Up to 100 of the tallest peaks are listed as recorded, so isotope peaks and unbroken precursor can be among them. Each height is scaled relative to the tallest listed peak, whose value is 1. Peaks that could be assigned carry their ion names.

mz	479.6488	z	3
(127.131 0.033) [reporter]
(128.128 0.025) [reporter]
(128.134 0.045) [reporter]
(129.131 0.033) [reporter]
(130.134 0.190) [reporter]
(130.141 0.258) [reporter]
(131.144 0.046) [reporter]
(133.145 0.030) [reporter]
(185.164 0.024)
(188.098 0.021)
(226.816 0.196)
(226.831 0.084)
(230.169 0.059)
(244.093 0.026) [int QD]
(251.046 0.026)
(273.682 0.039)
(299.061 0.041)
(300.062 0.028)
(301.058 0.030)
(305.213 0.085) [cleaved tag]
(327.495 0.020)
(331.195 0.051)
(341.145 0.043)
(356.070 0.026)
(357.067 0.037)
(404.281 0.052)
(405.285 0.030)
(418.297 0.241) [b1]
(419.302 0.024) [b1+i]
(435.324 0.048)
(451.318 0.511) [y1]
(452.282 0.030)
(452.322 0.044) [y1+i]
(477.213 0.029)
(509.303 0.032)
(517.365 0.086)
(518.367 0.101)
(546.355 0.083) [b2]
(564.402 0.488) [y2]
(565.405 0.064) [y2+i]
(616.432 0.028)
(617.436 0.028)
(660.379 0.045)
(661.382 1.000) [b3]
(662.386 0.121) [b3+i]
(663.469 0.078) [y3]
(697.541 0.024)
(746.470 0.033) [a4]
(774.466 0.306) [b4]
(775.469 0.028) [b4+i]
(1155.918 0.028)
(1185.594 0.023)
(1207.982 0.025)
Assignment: [TMTpro]-LQDLVLK[TMTpro]
Estimated confidence: 0.98
Competing matches: none
Mods: a TMTpro tag on the N-terminus and a TMTpro tag on K7
Monoisotopic mass: 1435.9259 Da
Error: -1.0 ppm
Cleavages seen: 6 of 6
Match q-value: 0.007
Protein: OmpR/PhoB-type domain-containing protein (Bd3743, Q6MH20)
Protein positions: 70-76
Observed mass: 1435.925 Da
Residues the ladder does not order: none

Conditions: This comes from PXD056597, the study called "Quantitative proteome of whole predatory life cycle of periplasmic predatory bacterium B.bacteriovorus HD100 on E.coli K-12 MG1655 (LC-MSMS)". The sample was taken from Bdellovibrio bacteriovorus HD100. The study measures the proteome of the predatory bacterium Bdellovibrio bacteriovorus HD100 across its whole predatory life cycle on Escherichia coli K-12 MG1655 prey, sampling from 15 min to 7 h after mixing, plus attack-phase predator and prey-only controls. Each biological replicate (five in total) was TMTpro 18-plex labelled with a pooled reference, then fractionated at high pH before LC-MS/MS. Experimental condition: strain: HD100 and K-12 MG1655; material: cell pellet; genotype: wild type; medium: Ca/HEPES buffer. The proteins were cleaved with trypsin. Measured on Orbitrap Fusion Lumos.